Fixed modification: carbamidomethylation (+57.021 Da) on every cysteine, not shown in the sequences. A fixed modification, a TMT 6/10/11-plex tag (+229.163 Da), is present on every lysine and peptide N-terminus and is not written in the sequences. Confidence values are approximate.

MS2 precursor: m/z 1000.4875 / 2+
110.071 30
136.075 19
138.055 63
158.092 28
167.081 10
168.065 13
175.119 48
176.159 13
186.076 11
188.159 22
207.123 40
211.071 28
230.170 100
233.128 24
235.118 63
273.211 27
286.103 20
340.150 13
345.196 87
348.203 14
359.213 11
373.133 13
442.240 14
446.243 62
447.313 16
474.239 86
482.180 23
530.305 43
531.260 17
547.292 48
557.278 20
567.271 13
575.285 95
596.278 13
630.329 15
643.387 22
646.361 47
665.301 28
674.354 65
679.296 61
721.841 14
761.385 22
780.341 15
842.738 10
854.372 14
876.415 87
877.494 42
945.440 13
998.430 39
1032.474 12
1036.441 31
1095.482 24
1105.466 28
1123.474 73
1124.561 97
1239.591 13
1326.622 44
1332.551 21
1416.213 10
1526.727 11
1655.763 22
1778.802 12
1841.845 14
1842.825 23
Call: DETVSDCSPHIANIGR
Probability correct: 99%
PTMs: only the fixed ones
Mass error: -1.4 ppm
Intensity explained: 72%
Cleavages seen: 12 of 15
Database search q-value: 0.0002
Protein: F-actin-capping protein subunit beta (CAPZB, P47756)
Species: Homo sapiens
Observed mass: 1998.960 Da
Ion assignments:
- 110.071: Imm-H
- 158.092: y1-NH3
- 175.119: y1
- 207.123: internal PH-CO
- 230.170: whole tag
- 235.118: internal PH
- 345.196: b1
- 348.203: internal PHI
- 442.240: y4-NH3
- 446.243: a2
- 474.239: b2
- 482.180: internal CSPH
- 530.305: y5
- 547.292: a3
- 557.278: b3-H2O
- 575.285: b3
- 643.387: y6
- 646.361: a4
- 674.354: b4
- 679.296: b10(2+)
- 761.385: b5
- 876.415: b6
- 877.494: y8
- 1036.441: b7
- 1095.482: a8
- 1105.466: b8-H2O
- 1123.474: b8
- 1124.561: y10
- 1239.591: y11
- 1326.622: y12
- 1526.727: y14
- 1655.763: b13

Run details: Organism(s): Homo sapiens. Sample details: strain: KKU-213; material: biliary tract cancer cells; extract: whole proteome. Peptides were generated by digestion with trypsin. Run on Q Exactive.